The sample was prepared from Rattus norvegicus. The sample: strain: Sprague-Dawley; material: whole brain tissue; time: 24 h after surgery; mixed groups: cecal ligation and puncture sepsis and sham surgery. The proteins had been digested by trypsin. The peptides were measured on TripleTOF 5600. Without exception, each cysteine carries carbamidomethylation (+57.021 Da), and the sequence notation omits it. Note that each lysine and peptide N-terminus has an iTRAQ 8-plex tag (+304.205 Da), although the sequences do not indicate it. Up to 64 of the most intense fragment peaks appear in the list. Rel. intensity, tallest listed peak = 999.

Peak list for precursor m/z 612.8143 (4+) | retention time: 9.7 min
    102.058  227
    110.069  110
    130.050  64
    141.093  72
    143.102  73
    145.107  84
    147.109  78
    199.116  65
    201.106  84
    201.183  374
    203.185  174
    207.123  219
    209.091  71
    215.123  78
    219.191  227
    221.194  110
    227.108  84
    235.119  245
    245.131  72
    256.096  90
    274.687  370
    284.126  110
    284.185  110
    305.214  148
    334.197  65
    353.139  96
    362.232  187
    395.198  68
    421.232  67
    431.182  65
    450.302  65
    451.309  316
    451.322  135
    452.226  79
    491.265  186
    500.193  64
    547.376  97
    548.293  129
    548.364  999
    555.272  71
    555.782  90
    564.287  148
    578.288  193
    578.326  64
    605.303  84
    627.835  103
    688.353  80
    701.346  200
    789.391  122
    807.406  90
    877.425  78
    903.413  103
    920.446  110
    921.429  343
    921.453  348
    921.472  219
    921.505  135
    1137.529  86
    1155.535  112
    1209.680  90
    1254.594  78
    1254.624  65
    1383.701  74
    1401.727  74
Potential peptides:
1. GEGGTTNPHVFPEGSEPK (confidence 0.99)
PTMs: only the fixed ones
Monoisotopic mass: 2447.2542 Da
Intensity explained: 41%
Backbone bonds with an ion: 10 of 17
Observed mass: 2447.228 Da
Order taken from the database: G4-T6, P8-H9, P12-E16
Identified fragments: imm(H) at 110.069; y(2)(2+) at 274.687; b(1) at 362.232; y(1) at 451.322; b(2) at 491.265; PEGSE internal at 500.193; b(3) at 548.293; y(2) at 548.364; b(9)(2+) at 578.288; b(10)(2+) at 627.835; b(5)-H2O at 688.353; b(11)(2+) at 701.346; b(6)-H2O at 789.391; b(6) at 807.406; b(15)-H2O(2+) at 877.425; b(7) at 921.453; b(9)-H2O at 1137.529; b(10) at 1254.624; b(11)-H2O at 1383.701; b(11) at 1401.727